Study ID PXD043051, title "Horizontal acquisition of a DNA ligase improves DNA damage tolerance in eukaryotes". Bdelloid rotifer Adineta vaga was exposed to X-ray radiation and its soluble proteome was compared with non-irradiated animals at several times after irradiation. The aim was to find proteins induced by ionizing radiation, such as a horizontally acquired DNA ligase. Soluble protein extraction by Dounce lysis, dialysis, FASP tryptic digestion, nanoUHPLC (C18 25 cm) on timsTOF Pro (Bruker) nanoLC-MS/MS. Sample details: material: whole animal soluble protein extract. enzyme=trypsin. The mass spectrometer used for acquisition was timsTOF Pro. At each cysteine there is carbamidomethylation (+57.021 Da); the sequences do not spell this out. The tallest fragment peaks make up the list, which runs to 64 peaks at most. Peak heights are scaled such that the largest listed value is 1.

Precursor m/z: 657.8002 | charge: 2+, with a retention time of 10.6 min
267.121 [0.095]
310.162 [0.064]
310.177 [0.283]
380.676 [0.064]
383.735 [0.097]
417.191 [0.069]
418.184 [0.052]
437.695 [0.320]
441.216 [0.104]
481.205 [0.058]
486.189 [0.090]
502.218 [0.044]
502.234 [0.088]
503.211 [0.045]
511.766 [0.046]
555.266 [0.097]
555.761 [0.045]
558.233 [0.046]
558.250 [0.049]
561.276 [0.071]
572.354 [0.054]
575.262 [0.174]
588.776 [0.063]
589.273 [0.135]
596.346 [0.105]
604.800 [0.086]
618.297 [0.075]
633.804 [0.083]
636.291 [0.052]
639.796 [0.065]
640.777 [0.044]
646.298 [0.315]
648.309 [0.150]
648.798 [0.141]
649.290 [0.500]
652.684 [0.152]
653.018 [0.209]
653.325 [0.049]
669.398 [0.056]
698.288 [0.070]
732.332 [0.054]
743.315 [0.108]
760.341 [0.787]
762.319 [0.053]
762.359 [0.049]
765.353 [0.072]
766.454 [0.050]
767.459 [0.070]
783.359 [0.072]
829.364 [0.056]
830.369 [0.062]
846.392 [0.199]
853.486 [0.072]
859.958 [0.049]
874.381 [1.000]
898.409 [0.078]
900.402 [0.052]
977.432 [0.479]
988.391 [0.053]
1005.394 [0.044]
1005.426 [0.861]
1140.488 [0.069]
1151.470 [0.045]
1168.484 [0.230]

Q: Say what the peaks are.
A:
310.177,y2
441.216,y3
555.266,y4
898.409,y8
417.191,b3
575.262,b5
646.298,b6
760.341,b7
380.676,b7^2+
874.381,b8
437.695,b8^2+
1005.426,b9
503.211,b9^2+
1168.484,b10
1140.488,y10-H2O
558.233,b5-NH3
743.315,b7-NH3
988.391,b9-NH3
1151.470,b10-NH3
846.392,a8
977.432,a9
648.798,p-H2O^2+
649.290,p-NH3^2+

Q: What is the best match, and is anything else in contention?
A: RMEASANNMYK (prob. 99%)

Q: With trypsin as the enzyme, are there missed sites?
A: Count: 1. Location: after R1.

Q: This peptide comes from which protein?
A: Pyruvate dehydrogenase E1 component subunit alpha (EDS130_LOCUS32181, A0A814B4C4, Adineta ricciae), residues 86 to 96; it is shared, with other genes numbering 11.